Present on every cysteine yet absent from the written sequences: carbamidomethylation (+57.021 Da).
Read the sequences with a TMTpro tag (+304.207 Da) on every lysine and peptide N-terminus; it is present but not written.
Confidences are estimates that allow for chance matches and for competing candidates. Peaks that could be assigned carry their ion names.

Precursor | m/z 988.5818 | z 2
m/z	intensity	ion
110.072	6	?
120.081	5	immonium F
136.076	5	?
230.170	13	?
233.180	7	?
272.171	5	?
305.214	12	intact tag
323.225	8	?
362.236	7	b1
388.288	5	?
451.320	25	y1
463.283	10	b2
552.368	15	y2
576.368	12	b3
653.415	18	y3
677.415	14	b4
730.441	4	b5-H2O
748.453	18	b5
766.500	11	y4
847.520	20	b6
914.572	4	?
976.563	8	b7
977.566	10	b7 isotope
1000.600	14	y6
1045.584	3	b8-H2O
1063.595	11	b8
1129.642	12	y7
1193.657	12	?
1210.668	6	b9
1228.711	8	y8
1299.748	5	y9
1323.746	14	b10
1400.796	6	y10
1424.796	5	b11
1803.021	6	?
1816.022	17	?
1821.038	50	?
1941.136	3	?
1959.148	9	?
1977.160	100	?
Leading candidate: GTLTAVESFLTTK (firm, 99%)
Elemental formula: C77[13C]14H152N16[15N]4O27
Mass error: +0.2 ppm
Share of listed intensity explained: 52%
Bonds covered: 12 of 12
Neutral mass: 1975.149 Da

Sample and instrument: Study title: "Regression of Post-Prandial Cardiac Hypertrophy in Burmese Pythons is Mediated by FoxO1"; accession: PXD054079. The sample comes from Python bivittatus. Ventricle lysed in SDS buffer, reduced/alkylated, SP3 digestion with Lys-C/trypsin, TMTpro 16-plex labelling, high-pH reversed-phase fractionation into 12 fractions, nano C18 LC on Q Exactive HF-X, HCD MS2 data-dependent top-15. Recorded for this sample: material: heart ventricle tissue; mixed: pooled feeding timepoints (TMT multiplex). Digestion enzyme: trypsin. The instrument was Q Exactive HF-X. Fragment peaks have been charge-reduced to 1+ wherever their charge could be determined.